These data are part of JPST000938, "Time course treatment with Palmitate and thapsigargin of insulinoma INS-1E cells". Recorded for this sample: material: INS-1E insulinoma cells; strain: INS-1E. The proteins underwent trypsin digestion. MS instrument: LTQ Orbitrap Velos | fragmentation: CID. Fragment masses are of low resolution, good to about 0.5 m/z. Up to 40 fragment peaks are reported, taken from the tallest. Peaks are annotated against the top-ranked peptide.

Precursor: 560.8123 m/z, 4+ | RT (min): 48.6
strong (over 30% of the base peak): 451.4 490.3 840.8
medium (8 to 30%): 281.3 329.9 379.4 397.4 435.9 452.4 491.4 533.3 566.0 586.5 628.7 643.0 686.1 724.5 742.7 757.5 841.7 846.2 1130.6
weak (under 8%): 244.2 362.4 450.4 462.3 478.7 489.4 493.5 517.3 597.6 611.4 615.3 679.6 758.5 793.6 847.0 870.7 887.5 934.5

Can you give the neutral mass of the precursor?
By the relation M = (m/z − 1.00728) × 4, M is 2239.220 Da.

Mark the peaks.
451.4 y1 | 490.3 b2 | 840.8 y12^2+ | 533.3 a3 or y2-NH3 | 757.5 b5 | 846.2 b13^2+ | 742.7 y10^2+ | 643.0 b10^2+ | 724.5 b11^2+ | 452.4 y1 13C | 281.3 b3^2+ | 379.4 b5^2+ | 686.1 y9^2+ | 586.5 b9^2+ | 435.9 b6^2+ | 628.7 y8^2+ | 491.4 b2 13C | 329.9 b4^2+ | 397.4 y4^2+ | 362.4 b1 | 758.5 b5 13C | 679.6 y3 | 462.3 a2 | 870.7 b6 | 493.5 b7^2+ | 793.6 y4

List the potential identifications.
[iTRAQ8plex]-GQAPVIDGELYNEVK[iTRAQ8plex] (0.99)